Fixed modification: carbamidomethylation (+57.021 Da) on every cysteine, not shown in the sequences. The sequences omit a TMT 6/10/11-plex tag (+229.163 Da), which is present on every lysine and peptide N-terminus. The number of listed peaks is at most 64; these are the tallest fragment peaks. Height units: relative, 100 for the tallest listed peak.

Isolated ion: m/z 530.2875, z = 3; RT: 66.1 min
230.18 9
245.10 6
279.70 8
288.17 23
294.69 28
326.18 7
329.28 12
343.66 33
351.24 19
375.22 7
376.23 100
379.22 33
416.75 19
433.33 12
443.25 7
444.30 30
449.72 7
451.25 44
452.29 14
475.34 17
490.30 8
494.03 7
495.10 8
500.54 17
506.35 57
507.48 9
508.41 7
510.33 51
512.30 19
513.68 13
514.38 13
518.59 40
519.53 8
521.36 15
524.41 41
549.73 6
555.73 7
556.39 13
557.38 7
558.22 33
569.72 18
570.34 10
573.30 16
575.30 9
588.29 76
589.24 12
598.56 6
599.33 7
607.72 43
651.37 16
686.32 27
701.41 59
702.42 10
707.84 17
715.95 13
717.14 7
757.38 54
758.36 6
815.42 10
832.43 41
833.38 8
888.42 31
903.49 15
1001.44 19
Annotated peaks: 288.17 y2, 451.25 y3, 588.29 y4, 294.69 y4++, 701.41 y5, 351.24 y5++, 832.43 y6, 416.75 y6++, 903.49 y7, 573.30 y9++, 329.28 b1, 444.30 b2, 558.22 b3, 686.32 b4, 757.38 b5, 379.22 b5++, 888.42 b6, 1001.44 b7, 569.72 b8++, 651.37 b9++, 707.84 b10++, 433.33 y3-H2O, 815.42 y6-NH3, 443.25 y7-H2O++, 524.41 p-H2O+++, 589.24 y4 isotope, 702.42 y5 isotope, 758.36 b5 isotope, 833.38 y6 isotope
Rank 1: VDNQAMLHYIR
Confidence: 99%
Next best: -
Formula: C67[13C]4H114N19[15N]O19S
Monoisotopic mass: 1587.8394 Da
Share of listed intensity explained: 55%
Measured neutral mass: 1587.841 Da
Residues the ladder does not order: none

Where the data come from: Source species: Homo sapiens. For digestion, trypsin was used. Fragment spectra were generated by CID and measured on Orbitrap Fusion Lumos. MS2 resolution: low (0.5 m/z tolerance).